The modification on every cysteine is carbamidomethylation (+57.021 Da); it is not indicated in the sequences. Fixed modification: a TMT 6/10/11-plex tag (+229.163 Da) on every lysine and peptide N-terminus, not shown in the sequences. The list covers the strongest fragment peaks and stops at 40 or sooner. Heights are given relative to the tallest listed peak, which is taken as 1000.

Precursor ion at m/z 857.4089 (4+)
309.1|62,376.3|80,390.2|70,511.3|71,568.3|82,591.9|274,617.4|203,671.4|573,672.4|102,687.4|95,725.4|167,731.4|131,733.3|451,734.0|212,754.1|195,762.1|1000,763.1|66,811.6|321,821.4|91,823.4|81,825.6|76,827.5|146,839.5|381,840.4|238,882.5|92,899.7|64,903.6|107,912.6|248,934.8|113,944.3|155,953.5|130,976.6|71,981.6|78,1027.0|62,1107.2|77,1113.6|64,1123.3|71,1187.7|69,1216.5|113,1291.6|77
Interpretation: CPALPNACTCTQDSVGP(+15.99)P(+15.99)GP(+15.99)P(+15.99)GPAGGP(+15.99)GAK (toss-up, 55%); alternatively CPALPNACTCTQDSVGP(+15.99)P(+15.99)GPP(+15.99)GP(+15.99)AGGP(+15.99)GAK (long shot, 15%)
Positional isomers that this scan does not fully resolve.
Measured neutral mass: 3425.606 Da
Fragment assignments under the best match:
309.1|62 <y4²⁺>,376.3|80 <y1>,390.2|70 <b1>,511.3|71 <?>,568.3|82 <?>,591.9|274 <y11²⁺>,617.4|203 <y4>,671.4|573 <b4>,672.4|102 <b4 13C>,687.4|95 <?>,725.4|167 <?>,731.4|131 <y6>,733.3|451 <y14²⁺>,734.0|212 <?>,754.1|195 <?>,762.1|1000 <y15²⁺>,763.1|66 <?>,811.6|321 <y16²⁺>,821.4|91 <?>,823.4|81 <?>,825.6|76 <?>,827.5|146 <?>,839.5|381 <?>,840.4|238 <?>,882.5|92 <b6>,899.7|64 <y8>,903.6|107 <y18-H2O²⁺ or b14²⁺>,912.6|248 <y18²⁺>,934.8|113 <?>,944.3|155 <?>,953.5|130 <b7>,976.6|71 <y19²⁺>,981.6|78 <b16²⁺>,1027.0|62 <y20²⁺>,1107.2|77 <y21²⁺>,1113.6|64 <b8>,1123.3|71 <b19²⁺>,1187.7|69 <?>,1216.5|113 <?>,1291.6|77 <?>

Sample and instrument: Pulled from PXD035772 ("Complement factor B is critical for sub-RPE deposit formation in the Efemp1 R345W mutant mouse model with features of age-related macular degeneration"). Material from Mus musculus was analysed. Peptides were produced with trypsin as the protease. Note that the data were acquired on Orbitrap Fusion Lumos with CID fragmentation. Fragments were measured at unit resolution, so match them within 0.5 m/z.